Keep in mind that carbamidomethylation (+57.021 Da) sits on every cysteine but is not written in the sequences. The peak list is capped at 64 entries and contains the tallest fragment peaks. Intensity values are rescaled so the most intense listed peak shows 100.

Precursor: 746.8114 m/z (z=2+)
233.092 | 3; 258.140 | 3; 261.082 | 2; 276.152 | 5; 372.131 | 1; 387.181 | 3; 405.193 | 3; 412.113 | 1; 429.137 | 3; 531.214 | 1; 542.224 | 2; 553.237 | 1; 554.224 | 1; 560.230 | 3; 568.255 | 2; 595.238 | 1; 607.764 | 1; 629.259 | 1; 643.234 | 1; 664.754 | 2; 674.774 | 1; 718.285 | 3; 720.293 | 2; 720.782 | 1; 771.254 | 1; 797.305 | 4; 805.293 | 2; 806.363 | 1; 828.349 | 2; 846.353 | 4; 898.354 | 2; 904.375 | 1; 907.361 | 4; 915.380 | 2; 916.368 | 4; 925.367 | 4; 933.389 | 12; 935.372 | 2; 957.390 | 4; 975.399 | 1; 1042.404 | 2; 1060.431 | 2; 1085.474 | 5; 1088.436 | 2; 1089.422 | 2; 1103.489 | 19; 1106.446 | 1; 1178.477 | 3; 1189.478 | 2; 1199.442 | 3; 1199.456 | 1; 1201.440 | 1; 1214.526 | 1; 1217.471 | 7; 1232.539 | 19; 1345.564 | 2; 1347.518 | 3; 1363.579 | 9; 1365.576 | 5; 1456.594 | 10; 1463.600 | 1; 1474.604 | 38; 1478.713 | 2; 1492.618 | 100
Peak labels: none
Peptide call: none found

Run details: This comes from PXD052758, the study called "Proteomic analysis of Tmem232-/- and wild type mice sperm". Sample: Mus musculus. Recorded for this sample: material: sperm from caudal epididymis; time: 8 weeks old; multiplexed genotypes: Tmem232 knockout and wild type. The proteins were cleaved with trypsin. Spectra were acquired on timsTOF Pro. Fragment peaks have been charge-reduced to 1+ wherever their charge could be determined.